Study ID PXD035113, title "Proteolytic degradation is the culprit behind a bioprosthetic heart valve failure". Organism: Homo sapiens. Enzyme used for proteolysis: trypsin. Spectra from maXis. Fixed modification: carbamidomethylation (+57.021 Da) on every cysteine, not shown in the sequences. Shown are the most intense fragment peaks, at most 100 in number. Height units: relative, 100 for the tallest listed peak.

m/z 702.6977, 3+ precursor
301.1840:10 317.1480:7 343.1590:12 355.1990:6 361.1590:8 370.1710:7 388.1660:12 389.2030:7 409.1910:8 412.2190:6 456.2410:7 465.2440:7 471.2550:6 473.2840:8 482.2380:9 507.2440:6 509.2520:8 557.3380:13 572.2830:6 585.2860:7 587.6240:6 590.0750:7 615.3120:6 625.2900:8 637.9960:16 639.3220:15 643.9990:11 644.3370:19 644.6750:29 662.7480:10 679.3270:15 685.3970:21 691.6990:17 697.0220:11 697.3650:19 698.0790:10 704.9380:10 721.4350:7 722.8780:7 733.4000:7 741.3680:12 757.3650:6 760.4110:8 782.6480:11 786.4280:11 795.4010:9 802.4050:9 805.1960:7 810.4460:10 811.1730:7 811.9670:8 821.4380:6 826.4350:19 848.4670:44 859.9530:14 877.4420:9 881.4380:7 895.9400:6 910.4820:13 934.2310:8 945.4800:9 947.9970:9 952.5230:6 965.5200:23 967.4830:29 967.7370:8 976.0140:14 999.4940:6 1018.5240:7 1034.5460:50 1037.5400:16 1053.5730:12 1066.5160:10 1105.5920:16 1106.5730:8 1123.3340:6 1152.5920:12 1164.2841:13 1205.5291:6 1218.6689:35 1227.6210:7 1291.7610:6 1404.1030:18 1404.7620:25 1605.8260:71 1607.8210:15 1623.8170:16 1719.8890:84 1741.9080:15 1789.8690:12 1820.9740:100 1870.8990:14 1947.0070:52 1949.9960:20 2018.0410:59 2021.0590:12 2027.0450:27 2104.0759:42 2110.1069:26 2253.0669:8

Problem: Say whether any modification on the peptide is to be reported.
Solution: None.

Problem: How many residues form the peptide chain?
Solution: Number of residues: 18.

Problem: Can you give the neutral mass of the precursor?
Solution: It comes to 2105.071 Da, via (m/z − 1.00728) × 3.

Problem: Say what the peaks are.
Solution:
* 301.1840 = y(3)
* 557.3380 = y(5)
* 685.3970 = y(6)
* 848.4670 = y(7)
* 1034.5460 = y(8)
* 1105.5920 = y(9)
* 1218.6689 = y(10)
* 1404.7620 = y(11)
* 910.4820 = y(15) 2+
* 509.2520 = y(8)-NH3 2+
* 965.5200 = y(16)-H2O 2+
* 2018.0410 = y(17)-NH3
* 697.0220 = precursor-NH3 3+

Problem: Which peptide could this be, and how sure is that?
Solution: ASQSINTWLAWYQQKPGK (firm)

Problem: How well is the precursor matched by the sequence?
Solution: Since the calculated m/z is 702.6971, the error works out to +0.9 ppm.

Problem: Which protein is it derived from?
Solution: Immunoglobulin kappa light chain (P0DOX7), residues 25 to 42.